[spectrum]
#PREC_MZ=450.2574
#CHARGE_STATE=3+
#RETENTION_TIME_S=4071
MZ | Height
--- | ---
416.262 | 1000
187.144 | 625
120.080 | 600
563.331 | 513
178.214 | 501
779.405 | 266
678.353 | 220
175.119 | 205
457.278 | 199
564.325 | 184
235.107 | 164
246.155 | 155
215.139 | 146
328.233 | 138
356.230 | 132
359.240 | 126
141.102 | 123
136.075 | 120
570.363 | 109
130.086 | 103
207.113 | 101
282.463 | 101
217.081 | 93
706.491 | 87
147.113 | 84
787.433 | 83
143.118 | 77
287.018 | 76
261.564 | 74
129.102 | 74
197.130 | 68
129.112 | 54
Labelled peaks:
y4	416.262
a2	187.144
F immonium	120.080
y5	563.331
y7	779.405
y6	678.353
y1	175.119
b3	457.278
y2	246.155
b2	215.139
internal LK[+114.0429]-CO	328.233
internal LK[+114.0429]	356.230
y3	359.240
b4	570.363
internal TD	217.081
b2-H2O	197.130
R immonium	129.112
Peptide candidates:
#1 TLK[+114.0429]ITDFGLAR (confidence 0.99)
Formula: C60H101N17O18; Calculated monoisotopic mass: 1347.7510 Da; Precursor mass error: -0.5 ppm; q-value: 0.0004; Measured neutral mass: 1347.750 Da

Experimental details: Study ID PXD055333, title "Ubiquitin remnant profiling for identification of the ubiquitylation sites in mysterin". The sample derives from Homo sapiens. Recorded for this sample: strain: HEK293T; material: cells; genotype: mysterin RZ finger mutant (H4509A) overexpression; extract: K-ε-GG ubiquitin remnant peptide enrichment. The protease here was trypsin. MS/MS on Orbitrap Fusion Lumos, fragmentation by HCD.